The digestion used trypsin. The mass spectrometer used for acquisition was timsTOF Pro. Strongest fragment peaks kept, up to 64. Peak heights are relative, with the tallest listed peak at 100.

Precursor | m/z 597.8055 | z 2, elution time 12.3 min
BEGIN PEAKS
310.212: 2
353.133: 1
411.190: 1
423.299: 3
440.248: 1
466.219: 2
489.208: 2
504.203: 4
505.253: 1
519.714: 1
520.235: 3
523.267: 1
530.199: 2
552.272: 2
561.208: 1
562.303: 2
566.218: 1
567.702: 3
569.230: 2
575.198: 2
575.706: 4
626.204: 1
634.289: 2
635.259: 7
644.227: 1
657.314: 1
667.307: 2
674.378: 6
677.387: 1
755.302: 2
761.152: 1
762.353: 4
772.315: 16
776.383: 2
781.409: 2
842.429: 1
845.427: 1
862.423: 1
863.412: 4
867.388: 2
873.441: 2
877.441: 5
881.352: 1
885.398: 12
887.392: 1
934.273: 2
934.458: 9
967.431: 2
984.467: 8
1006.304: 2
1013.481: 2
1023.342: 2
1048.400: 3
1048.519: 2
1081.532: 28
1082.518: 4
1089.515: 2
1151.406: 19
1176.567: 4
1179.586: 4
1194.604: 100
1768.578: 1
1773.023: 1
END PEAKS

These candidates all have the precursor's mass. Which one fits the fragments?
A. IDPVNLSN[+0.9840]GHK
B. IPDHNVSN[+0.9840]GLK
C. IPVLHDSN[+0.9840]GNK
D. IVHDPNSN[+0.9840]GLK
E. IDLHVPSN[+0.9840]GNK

The peptide is IPVLHDSN[+0.9840]GNK (C).

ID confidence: fairly high, 95%
Matched peaks:
- b3+, 310.212
- b4+, 423.299
- y5+, 520.235
- y6+, 635.259
- y7-NH3+, 755.302
- y7+, 772.315
- y8-H2O+, 867.388
- b8+, 877.441
- y8+, 885.398
- b9+, 934.458
- y9-NH3+, 967.431
- y9+, 984.467
- b10+, 1048.519
- y10+, 1081.532
- prec+, 1194.604